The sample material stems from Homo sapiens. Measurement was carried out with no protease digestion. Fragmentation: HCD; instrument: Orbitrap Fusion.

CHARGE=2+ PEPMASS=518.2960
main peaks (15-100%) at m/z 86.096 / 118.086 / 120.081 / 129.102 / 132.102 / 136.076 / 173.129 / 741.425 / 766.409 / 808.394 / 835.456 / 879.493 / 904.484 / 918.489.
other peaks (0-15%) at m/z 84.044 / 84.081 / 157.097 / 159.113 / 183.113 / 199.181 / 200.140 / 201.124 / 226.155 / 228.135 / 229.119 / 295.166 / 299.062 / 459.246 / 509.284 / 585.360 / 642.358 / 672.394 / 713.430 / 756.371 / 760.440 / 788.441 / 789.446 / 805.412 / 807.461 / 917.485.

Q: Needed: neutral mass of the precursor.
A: In daltons, 1034.577, from (m/z − 1.00728) × 2.

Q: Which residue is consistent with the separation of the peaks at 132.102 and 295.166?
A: The spacing of 163.064 matches tyrosine (Y), whose residue mass is 163.063.

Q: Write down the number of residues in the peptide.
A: It has 9 residues.

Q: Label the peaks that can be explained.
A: y1 +L = 132.10 | y2 +Y = 295.17 | y6 = 766.41 | y7 +I = 879.49 | b2 +GV = 157.10 | b6 = 642.36 | b7 +V = 741.43 | b8 +Y = 904.48 | a2 = 129.10 | a7 = 713.43 | internal-IS-CO = 173.13 | internal-IS-H2O = 183.11 | internal-IS = 201.12 | internal-EV = 229.12 | imm E-H2O = 84.04 | imm L/I = 86.10 | imm Y = 136.08

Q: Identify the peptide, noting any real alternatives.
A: GVISREVYL [0.99]

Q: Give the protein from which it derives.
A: Transmembrane and coiled-coil domain-containing protein 3 (TMCO3, Q6UWJ1), residues 635 to 643.